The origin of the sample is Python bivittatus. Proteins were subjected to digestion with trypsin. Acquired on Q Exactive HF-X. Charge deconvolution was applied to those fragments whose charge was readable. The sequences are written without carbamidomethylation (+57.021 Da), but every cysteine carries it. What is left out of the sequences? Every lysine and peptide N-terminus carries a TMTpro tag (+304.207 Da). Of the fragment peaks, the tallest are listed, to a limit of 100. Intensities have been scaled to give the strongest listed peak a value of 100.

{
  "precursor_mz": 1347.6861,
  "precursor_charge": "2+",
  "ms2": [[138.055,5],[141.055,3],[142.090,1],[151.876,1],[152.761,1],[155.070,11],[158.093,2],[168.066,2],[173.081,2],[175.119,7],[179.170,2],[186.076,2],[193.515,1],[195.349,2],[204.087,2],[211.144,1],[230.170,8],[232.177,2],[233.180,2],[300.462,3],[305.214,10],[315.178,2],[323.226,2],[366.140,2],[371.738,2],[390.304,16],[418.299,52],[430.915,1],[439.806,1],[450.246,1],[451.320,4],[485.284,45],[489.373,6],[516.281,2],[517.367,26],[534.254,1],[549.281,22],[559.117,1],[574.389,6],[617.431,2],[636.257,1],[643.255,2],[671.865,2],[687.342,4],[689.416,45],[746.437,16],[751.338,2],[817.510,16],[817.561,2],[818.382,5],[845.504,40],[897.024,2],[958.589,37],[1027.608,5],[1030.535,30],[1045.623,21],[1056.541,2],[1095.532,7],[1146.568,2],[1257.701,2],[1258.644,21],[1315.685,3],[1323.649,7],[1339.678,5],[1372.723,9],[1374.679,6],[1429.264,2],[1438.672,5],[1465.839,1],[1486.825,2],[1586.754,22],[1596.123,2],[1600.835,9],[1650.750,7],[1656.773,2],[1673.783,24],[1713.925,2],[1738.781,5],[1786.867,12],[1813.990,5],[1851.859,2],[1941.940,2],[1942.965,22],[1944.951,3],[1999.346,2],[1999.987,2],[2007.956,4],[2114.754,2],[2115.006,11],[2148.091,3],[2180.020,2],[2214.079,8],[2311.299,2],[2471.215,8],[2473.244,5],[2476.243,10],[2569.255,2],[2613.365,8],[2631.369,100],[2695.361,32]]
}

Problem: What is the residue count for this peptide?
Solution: Length: 23 residues.

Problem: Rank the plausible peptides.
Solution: {"LVGDGVISPDDLDLVMSDGLGM(ox)R": "confident, 99%"}

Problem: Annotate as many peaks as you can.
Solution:
mz,ion
158.093,y1-NH3
175.119,y1
305.214,intact tag
315.178,y3-CH4SO
390.304,a1
418.299,b1
485.284,y5-CH4SO
489.373,a2
517.367,b2
549.281,y5
574.389,b3
687.342,y7-CH4SO
689.416,b4
746.437,b5
751.338,y7
817.510,a6
818.382,y8-CH4SO
845.504,b6
958.589,b7
1027.608,b8-H2O
1030.535,y10-CH4SO
1045.623,b8
1257.701,b10
1258.644,y12-CH4SO
1315.685,p-CH4SO 2+
1372.723,b11
1600.835,b13
1713.925,b14
1941.940,y19-CH4SO

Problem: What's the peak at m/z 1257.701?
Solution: The ion at m/z 1257.701 is b10, corresponding to the first 10 residues (LVGDGVISPD), charge 1+.

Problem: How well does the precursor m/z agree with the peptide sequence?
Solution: The m/z calculates to 1347.6861, so the error is 0.0 ppm.

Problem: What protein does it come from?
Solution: L-gulonate 3-dehydrogenase (CRYL1, A0A9F2QWK1), residues 157 to 179.

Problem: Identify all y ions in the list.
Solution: y1, y5 and y7.